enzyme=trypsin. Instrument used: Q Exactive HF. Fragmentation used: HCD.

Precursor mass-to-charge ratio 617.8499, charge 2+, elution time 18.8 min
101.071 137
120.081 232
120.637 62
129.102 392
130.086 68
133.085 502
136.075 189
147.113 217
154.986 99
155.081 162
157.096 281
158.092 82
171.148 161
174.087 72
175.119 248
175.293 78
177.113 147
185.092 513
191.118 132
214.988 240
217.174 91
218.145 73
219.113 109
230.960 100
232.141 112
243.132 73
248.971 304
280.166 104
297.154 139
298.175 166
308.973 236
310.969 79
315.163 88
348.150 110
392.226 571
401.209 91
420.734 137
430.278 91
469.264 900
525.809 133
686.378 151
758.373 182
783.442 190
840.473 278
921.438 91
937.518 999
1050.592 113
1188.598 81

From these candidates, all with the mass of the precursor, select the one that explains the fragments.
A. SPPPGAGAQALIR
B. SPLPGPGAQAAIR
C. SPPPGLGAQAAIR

B, i.e. SPLPGPGAQAAIR. Matching the b and y ions to the spectrum gives 4 for A, 12 for B and 5 for C.

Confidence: 99%
Annotated peaks:
- imm Q, 101.071
- int PG, 155.081
- a2, 157.096
- y1-NH3, 158.092
- y1, 175.119
- b2, 185.092
- b3-H2O, 280.166
- b3, 298.175
- y8++, 392.226
- y9++, 420.734
- y4, 430.278
- y10++, 469.264
- y11++, 525.809
- y8, 783.442
- y9, 840.473
- y10, 937.518
- y11, 1050.592